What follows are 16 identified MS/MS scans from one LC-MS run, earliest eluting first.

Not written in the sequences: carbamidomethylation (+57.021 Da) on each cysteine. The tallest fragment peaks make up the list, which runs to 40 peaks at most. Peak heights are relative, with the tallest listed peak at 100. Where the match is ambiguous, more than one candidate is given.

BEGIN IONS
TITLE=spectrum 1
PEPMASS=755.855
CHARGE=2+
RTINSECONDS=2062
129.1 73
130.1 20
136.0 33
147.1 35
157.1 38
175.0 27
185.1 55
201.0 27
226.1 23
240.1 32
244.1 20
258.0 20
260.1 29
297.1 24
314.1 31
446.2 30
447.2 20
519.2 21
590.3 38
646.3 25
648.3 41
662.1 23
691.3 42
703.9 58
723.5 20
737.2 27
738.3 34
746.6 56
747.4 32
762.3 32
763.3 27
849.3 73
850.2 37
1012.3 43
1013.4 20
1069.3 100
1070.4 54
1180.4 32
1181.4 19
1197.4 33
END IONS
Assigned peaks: y1 +K (147.1) | y2 +L (260.1) | y4 +GE (446.2) | y6 +SD (648.3) | y7 +N (762.3) | y8 +S (849.3) | y9 +Y (1012.3) | y10 +G (1069.3) | y11 +Q (1197.4) | b2 +LA (185.1) | b3 +E (314.1) | b6 +QGY (662.1) | y1-H2O (129.1) | b3-NH3 (297.1) | a2 (157.1) | precursor-H2O++ (746.6) | imm. Y (136.0) | y8 M+1 (850.2) | y9 M+1 (1013.4) | y10 M+1 (1070.4)
Proposed peptide: LAEQGYSNSDGELK 99%
Organism: Exaiptasia diaphana

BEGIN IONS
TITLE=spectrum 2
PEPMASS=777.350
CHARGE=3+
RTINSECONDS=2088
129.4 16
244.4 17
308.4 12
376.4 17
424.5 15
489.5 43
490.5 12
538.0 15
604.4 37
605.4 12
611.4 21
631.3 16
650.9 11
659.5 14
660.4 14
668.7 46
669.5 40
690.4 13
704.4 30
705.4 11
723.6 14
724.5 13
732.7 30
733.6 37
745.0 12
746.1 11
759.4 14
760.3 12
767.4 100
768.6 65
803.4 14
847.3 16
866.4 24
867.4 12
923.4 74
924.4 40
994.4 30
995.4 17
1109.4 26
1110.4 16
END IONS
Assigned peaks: y3 +SNR (376.4) | y4 +I (489.5) | y5 +D (604.4) | y6 +Y (767.4) | y7 +V (866.4) | y8 +G (923.4) | y9 +A (994.4) | y10 +D (1109.4) | b3 +GIH (308.4) | b6 +GEH (631.3) | b8 +SE (847.3) | b8++ (424.5) | b12++ (611.4) | b13++ +D (668.7) | b14++ +A (704.4) | b15++ +G (732.7) | b11-H2O++ (538.0) | y4 M+1 (490.5) | y5 M+1 (605.4) | y7 M+1 (867.4) | y8 M+1 (924.4) | y9 M+1 (995.4) | y10 M+1 (1110.4)
Proposed peptide: GIHGEHSESTGEDAGVYDISNR 99%
Organism: Exaiptasia diaphana

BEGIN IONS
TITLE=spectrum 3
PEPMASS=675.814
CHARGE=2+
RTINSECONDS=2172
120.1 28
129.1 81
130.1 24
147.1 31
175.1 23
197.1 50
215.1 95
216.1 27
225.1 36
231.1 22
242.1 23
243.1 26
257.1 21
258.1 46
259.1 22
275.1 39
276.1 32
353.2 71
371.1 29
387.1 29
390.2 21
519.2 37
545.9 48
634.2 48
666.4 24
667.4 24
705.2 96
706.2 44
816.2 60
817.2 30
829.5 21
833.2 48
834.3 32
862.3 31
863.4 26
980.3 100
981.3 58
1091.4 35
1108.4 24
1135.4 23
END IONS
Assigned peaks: y1 +K (147.1) | y2 +Q (275.1) | y3 +D (390.2) | y4 +E (519.2) | y5 +D (634.2) | y6 +A (705.2) | y7 +Q (833.2) | y8 +F (980.3) | y9 +Q (1108.4) | b2 +EI (243.1) | b3 +Q (371.1) | y1-H2O (129.1) | y2-H2O (257.1) | b2-H2O (225.1) | a2 (215.1) | b3-H2O or y6++ (353.2) | imm. F (120.1) | y6 M+1 (706.2) | y7 M+1 (834.3) | y8 M+1 (981.3)
Proposed peptide: EIQFQADEDQK 99%

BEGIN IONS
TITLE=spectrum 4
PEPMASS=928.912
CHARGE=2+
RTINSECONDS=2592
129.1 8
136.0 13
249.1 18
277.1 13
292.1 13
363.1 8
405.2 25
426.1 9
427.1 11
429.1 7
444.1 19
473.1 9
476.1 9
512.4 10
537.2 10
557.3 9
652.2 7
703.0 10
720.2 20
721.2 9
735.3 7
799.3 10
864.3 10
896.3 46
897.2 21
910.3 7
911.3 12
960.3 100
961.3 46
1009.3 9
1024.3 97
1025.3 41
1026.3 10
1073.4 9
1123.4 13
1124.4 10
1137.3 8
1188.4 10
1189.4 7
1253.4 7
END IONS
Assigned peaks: y5 (537.2) | y6 +D (652.2) | y7 +M[Oxidation] (799.3) | y9 +PQ (1024.3) | y10 +I (1137.3) | b2 +IY (277.1) | b3 +Q (405.2) | b4 +A (476.1) | b6 +ED (720.2) | y8-NH3 (910.3) | b10-NH3 (1188.4) | a2 (249.1) | imm. Y (136.0) | b6 M+1 (721.2) | y9 M+1 (1025.3) | b10-NH3 M+1 (1189.4)
Proposed peptide: IYQAEDIPQM[Oxidation]DTGM[Oxidation]GR 99%
Organism: Exaiptasia diaphana

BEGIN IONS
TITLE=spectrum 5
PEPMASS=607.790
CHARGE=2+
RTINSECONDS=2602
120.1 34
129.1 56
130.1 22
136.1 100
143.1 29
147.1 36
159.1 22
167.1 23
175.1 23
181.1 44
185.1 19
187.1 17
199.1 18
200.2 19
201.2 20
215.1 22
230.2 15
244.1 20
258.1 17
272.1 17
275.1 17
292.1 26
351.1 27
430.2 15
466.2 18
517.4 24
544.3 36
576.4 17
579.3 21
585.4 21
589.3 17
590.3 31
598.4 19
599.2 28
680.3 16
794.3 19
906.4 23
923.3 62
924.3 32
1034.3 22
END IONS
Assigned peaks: y1 +K (147.1) | y3 +GF (351.1) | y4 +D (466.2) | y5 +L (579.3) | y6 +T (680.3) | y7 +N (794.3) | y8 +E (923.3) | b2 +YQ (292.1) | y1-H2O (129.1) | y8-NH3 (906.4) | b2-NH3 (275.1) | imm. F (120.1) | y8 M+1 (924.3)
Proposed peptide: YQENTLDGFK 99%
Organism: Exaiptasia diaphana

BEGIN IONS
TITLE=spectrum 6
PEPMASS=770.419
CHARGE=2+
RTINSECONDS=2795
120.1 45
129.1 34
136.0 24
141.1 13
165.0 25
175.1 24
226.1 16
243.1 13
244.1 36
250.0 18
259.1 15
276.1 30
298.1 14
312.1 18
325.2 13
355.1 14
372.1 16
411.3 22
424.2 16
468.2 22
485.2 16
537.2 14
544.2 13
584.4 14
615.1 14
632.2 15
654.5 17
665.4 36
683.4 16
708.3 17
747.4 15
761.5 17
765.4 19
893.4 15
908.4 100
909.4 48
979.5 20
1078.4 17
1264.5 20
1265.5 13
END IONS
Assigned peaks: y2 +PK (244.1) | y3 +Q (372.1) | y4 +L (485.2) | y5 +V (584.4) | y6 +V (683.4) | y9 +PGA (908.4) | y10 +A (979.5) | y13 +GNN (1264.5) | b2 +FQ (276.1) | b6 (632.2) | y1-H2O (129.1) | y2-H2O (226.1) | y3-NH3 (355.1) | y4-NH3 (468.2) | y6-H2O (665.4) | b2-NH3 (259.1) | b5-NH3 (544.2) | b6-NH3 (615.1) | precursor-H2O++ (761.5) | y9 M+1 (909.4) | y13 M+1 (1265.5)
Proposed peptide: FQGNNAPGAVVLQPK 99%

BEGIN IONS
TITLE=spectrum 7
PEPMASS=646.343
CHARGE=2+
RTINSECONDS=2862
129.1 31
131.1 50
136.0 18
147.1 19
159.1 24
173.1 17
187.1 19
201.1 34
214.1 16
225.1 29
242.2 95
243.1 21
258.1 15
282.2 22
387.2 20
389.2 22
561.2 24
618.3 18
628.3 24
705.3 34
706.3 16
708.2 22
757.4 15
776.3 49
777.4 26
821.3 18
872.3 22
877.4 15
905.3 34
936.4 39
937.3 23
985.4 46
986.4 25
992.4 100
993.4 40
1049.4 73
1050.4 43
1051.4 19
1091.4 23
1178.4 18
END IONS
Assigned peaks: y1 +K (147.1) | y6 (618.3) | y7 +S (705.3) | y8 +A (776.3) | y9 +E (905.3) | y10 +S (992.4) | y11 +V (1091.4) | y12 +S (1178.4) | b2 +LS (201.1) | b4 +VS (387.2) | y1-H2O (129.1) | y2-H2O (242.2) | b3-H2O (282.2) | a2 (173.1) | y7 M+1 (706.3) | y8 M+1 (777.4) | y10 M+1 (993.4)
Proposed peptide: LSVSEASAEASIK 99%
Organism: Exaiptasia diaphana

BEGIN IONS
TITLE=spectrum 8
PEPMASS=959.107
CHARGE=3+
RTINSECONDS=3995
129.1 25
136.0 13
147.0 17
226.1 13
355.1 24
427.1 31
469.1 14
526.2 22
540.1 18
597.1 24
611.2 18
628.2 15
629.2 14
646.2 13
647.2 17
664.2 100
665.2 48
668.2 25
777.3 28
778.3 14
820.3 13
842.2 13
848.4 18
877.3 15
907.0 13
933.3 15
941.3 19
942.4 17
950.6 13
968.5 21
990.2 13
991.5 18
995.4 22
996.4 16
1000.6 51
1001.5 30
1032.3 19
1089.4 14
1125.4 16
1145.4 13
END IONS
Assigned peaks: y1 +K (147.0) | y7 (848.4) | y8 +F (995.4) | y17++ (1000.6) | b4++ (226.1) | b17++ (941.3) | y1-H2O (129.1) | y17-H2O++ (991.5) | b6-H2O or y5-H2O (646.2) | y5-NH3 or b6-NH3 (647.2) | b6 or y5 (664.2) | y6 or b7 (777.3) | imm. Y (136.0) | y8 M+1 (996.4)
Proposed peptide: SSEM[Oxidation]NVLVPKDDGDM[Oxidation]TEFALPEQYK 90%
Organism: Exaiptasia diaphana

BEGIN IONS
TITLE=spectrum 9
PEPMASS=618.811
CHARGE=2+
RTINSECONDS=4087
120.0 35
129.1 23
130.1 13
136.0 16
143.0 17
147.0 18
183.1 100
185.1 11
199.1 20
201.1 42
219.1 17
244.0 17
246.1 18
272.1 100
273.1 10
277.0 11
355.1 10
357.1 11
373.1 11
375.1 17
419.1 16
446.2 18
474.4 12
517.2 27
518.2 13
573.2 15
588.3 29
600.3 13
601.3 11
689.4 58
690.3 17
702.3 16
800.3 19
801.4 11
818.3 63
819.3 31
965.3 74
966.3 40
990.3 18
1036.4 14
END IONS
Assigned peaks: y1 +K (147.0) | y2 +V (246.1) | y3 +E (375.1) | y4 +A (446.2) | y5 +A (517.2) | y6 +A (588.3) | y7 +T (689.4) | y8 +E (818.3) | y9 +F (965.3) | y10 +A (1036.4) | b2 +[Acetyl]-SA (201.1) | b3 +A (272.1) | b4 +F (419.1) | y1-H2O (129.1) | y3-H2O (357.1) | b2-H2O (183.1) | b7-H2O (702.3) | a3 (244.0) | imm. F (120.0) | y7 M+1 (690.3) | y8 M+1 (819.3) | y9 M+1 (966.3)
Proposed peptide: [Acetyl]-SAAFETAAAEVK 99%
Organism: Exaiptasia diaphana

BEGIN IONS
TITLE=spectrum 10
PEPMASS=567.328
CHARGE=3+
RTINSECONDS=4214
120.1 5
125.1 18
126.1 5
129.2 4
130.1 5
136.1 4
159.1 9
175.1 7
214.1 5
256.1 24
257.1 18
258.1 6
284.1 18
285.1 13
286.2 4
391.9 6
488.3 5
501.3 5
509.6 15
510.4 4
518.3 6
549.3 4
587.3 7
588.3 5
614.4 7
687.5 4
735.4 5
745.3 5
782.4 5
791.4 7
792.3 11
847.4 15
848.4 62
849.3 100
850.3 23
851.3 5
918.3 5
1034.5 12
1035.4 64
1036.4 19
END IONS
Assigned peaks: y5 (501.3) | y6 +L (614.4) | y8 +PA (782.4) | y8++ (391.9) | y13++ (687.5) | b2 +VN (214.1) | b8 (918.3) | y1-H2O (129.2) | y1-NH3 (130.1) | y15-NH3++ or y15-H2O++ (792.3) | imm. W (159.1)
Proposed peptide: VNLPHGWNPALGLIAK 90%
Organism: Exaiptasia diaphana

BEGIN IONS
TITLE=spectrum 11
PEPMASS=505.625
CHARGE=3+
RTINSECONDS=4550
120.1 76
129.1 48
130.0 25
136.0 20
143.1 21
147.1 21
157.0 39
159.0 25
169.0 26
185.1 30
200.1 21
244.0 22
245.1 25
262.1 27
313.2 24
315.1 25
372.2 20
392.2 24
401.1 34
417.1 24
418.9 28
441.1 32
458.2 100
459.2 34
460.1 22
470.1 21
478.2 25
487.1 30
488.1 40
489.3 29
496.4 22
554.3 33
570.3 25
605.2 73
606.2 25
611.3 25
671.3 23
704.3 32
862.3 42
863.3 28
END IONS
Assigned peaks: y1 +K (147.1) | y2 +D (262.1) | y4 +PV (458.2) | y5 +F (605.2) | y6 +V (704.3) | y8 +SA (862.3) | b2 +AL (185.1) | b3 +Q (313.2) | b5 +AG (441.1) | b6 +L (554.3) | y1-H2O (129.1) | y2-H2O (244.0) | y2-NH3 (245.1) | a2 (157.0) | imm. F (120.1) | y4 M+1 (459.2) | y5 M+1 (606.2) | y8 M+1 (863.3)
Proposed peptide: ALQAGLVSAVFPVDK 99%
Organism: Exaiptasia diaphana

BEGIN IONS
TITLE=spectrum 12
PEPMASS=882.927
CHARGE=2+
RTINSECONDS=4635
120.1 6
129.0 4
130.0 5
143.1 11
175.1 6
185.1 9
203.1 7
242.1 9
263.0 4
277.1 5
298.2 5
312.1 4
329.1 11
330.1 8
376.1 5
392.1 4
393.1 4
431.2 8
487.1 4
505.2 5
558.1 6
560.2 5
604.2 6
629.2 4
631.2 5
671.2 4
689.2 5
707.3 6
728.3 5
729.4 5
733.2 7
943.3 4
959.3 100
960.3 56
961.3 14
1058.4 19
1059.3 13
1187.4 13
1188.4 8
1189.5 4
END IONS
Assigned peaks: y3 +PGR (329.1) | y5 +FQ (604.2) | y6 +E (733.2) | y8 +PE (959.3) | y9 +V (1058.4) | y10 +E (1187.4) | b2 +TT (203.1) | b4 +LD (431.2) | b6 +FE (707.3) | y3-NH3 (312.1) | b2-H2O (185.1) | b3-H2O (298.2) | b5-H2O (560.2) | b6-H2O (689.2) | imm. F (120.1) | y8 M+1 (960.3) | y9 M+1 (1059.3) | y10 M+1 (1188.4)
Proposed peptide: TTLDFEVPEEFQPGR 99%
Organism: Exaiptasia diaphana

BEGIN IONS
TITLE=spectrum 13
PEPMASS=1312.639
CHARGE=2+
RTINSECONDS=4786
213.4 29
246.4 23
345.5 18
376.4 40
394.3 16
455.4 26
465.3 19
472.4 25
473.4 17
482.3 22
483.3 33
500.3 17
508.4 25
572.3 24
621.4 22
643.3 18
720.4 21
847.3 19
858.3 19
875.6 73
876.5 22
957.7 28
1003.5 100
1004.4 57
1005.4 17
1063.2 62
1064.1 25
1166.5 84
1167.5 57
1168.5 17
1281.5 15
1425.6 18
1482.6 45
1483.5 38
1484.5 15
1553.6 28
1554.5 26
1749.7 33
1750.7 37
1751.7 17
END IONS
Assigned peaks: y3 +VAR (345.5) | y4 +Y (508.4) | y5 +L (621.4) | y6 +V (720.4) | y9 +PGE (1003.5) | y10 +Y (1166.5) | y11 +D (1281.5) | y13 +GS (1425.6) | y14 +G (1482.6) | y15 +A (1553.6) | y17 +PV (1749.7) | y20++ +PDY (1063.2) | b6 (500.3) | b6-H2O (482.3) | b6-NH3 (483.3) | b9-NH3 (858.3) | a6 (472.4) | a9 (847.3) | y17++ or b9 (875.6) | y9 M+1 (1004.4) | y10 M+1 (1167.5) | y14 M+1 (1483.5) | y15 M+1 (1554.5) | y17 M+1 (1750.7)
Proposed peptide: ASNGGLPDYPVAGGSDYPGEVLYVAR 99%
Organism: Exaiptasia diaphana

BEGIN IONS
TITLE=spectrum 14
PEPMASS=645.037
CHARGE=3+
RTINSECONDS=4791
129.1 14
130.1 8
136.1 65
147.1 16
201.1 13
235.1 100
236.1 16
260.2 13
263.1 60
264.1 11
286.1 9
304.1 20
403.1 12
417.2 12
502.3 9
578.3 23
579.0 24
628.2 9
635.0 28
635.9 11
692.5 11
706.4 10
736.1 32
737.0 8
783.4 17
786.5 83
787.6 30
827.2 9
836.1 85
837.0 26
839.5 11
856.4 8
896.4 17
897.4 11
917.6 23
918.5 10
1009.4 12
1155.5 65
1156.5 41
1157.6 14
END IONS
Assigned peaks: y1 +K (147.1) | y2 +I (260.2) | y4 +EI (502.3) | y7 +KLL (856.4) | y10 +PSD (1155.5) | y10++ (578.3) | y11++ +L (635.0) | y12++ +D (692.5) | y13++ +S (736.1) | y14++ +T (786.5) | y15++ +V (836.1) | y16++ +Y (917.6) | b2 +VY (263.1) | y1-H2O (129.1) | y7-NH3 (839.5) | y15-H2O++ (827.2) | a2 (235.1) | imm. Y (136.1) | y10 M+1 (1156.5)
Proposed peptide: VYVTSDLPSDKLLEIIK 99%
Organism: Exaiptasia diaphana

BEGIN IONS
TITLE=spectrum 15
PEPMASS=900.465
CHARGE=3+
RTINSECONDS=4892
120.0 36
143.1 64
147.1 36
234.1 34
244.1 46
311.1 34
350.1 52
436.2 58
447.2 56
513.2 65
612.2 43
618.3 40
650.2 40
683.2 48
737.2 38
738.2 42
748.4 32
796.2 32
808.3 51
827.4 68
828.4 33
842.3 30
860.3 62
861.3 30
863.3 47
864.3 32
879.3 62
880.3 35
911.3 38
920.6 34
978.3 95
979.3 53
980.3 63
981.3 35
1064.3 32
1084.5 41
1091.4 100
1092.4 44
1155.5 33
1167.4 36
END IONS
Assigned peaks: y1 +K (147.1) | y4 +TQA (447.2) | y8 (863.3) | y9 +D (978.3) | y10 +L (1091.4) | y17++ (920.6) | b8 (860.3) | b11 +PPI (1167.4) | b14++ +QVT (748.4) | b8-H2O (842.3) | y8 M+1 (864.3) | y9 M+1 (979.3) | y10 M+1 (1092.4)
Proposed peptide: VSVSQDDEPPIQVTLLDSDTITQAK 90%
Organism: Exaiptasia diaphana

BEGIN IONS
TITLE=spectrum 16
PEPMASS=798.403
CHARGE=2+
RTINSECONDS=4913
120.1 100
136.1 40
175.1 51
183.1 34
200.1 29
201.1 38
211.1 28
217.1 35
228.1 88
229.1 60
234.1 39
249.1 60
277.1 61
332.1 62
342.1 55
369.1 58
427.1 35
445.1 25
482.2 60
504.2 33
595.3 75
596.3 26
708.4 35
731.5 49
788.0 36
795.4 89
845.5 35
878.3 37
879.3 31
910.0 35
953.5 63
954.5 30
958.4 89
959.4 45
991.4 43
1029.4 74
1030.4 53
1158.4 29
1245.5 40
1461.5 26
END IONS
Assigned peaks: y4 (504.2) | y7 +NLF (878.3) | y8 +L (991.4) | b2 +FE (277.1) | a2 (249.1)
Proposed peptide: FEEAQLNLFDLEK 90%
Organism: Exaiptasia diaphana

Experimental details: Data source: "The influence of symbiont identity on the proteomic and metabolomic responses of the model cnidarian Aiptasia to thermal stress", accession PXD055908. This one is from Exaiptasia diaphana. The study asks how the identity of the dinoflagellate symbiont (native Breviolum minutum versus non-native Symbiodinium microadriaticum or Durusdinium trenchii) shapes the host proteome and metabolome response of the anemone Aiptasia to heat stress. Inoculated anemones were kept at control temperature or ramped to 32 °C, with 5 replicate jars per symbiont and temperature, and the host fraction was analysed. Conditions of this sample: material: host tissue fraction (symbionts removed). enzyme=trypsin. Tandem mass spectra were obtained on Orbitrap Fusion Lumos by means of HCD fragmentation. Fragment tolerance: 0.5 m/z.